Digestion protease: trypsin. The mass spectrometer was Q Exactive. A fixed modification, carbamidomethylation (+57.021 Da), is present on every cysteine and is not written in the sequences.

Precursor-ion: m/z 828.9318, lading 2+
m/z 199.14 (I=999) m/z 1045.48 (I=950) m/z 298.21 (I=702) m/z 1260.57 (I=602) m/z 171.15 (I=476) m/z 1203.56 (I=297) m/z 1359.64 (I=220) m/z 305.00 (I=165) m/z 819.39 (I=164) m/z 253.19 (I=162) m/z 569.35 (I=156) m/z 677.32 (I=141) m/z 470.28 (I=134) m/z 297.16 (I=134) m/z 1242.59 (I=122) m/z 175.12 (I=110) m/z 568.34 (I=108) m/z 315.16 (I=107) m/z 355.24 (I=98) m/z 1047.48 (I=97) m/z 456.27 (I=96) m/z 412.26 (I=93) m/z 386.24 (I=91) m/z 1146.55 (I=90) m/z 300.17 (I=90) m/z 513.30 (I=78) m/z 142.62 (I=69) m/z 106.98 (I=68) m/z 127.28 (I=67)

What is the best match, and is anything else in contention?
VVVVGGTPEAAASTNER
Probability: 99%

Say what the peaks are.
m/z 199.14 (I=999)[b2] m/z 1045.48 (I=950)[y10] m/z 298.21 (I=702)[b3] m/z 1260.57 (I=602)[y13] m/z 171.15 (I=476)[a2] m/z 1203.56 (I=297)[y12] m/z 1359.64 (I=220)[y14] m/z 305.00 (I=165)[n/a] m/z 819.39 (I=164)[y8] m/z 253.19 (I=162)[n/a] m/z 569.35 (I=156)[n/a] m/z 677.32 (I=141)[y6] m/z 470.28 (I=134)[n/a] m/z 297.16 (I=134)[n/a] m/z 1242.59 (I=122)[y13-18] m/z 175.12 (I=110)[y1] m/z 568.34 (I=108)[n/a] m/z 315.16 (I=107)[VGGT internal] m/z 355.24 (I=98)[n/a] m/z 1047.48 (I=97)[n/a] m/z 456.27 (I=96)[n/a] m/z 412.26 (I=93)[n/a] m/z 386.24 (I=91)[n/a] m/z 1146.55 (I=90)[y11] m/z 300.17 (I=90)[n/a] m/z 513.30 (I=78)[n/a] m/z 142.62 (I=69)[n/a] m/z 106.98 (I=68)[n/a] m/z 127.28 (I=67)[n/a]

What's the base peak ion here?
The signal at m/z 199.14 is annotated b2: the first 2 residues (VV), charge 1+.